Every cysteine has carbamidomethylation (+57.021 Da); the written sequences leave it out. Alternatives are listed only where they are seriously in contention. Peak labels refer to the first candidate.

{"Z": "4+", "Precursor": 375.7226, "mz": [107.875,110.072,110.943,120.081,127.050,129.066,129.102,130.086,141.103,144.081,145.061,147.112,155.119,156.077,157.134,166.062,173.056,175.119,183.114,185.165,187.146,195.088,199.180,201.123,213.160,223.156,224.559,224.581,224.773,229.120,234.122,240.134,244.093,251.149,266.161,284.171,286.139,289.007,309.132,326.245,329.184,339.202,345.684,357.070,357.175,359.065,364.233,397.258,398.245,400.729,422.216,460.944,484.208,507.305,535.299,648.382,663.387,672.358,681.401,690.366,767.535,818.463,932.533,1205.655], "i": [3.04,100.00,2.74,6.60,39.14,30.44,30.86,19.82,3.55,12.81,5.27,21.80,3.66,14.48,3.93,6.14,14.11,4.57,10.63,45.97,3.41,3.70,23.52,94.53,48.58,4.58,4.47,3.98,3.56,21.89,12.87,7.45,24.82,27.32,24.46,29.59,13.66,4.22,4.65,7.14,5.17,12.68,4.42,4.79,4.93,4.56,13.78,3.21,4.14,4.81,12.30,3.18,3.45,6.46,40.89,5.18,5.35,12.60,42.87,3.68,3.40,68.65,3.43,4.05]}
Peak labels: 147.112 is y1 +K, 284.171 is y2 +H, 397.258 is y3 +L, 681.401 is y6 +GNL, 818.463 is y7 +H, 129.066 is b2 +AG, 244.093 is b3 +D, 357.175 is b4 +L, 129.102 is y1-H2O, 130.086 is y1-NH3, 266.161 is y2-H2O, 329.184 is a4, 286.139 is GDL internal, 309.132 is HGN internal, 326.245 is LVL internal, 364.233 is LIH internal, 422.216 is IHGN internal, 110.072 is immonium H
Best match: AGDLVLIHGNLLHK (almost certain)
Formula: C68H114N20O18
Theoretical neutral mass: 1498.8620 Da
Precursor error: -0.5 ppm
Intensity explained: 45%
Backbone bonds with an ion: 8 of 13
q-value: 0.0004
Species: Verticillium dahliae
Observed mass: 1498.861 Da
Residues the ladder does not order: A1-G2, V5-I7, G9-L11

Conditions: The sample is from Verticillium dahliae JR2. Sample conditions: strain: JR2; material: mycelium; medium: potato dextrose medium; time: 5 days growth; extract: GFP-Trap pull-down eluate. Enzyme: trypsin. Instrument: Q Exactive HF. Charge deconvolution was applied to those fragments whose charge was readable.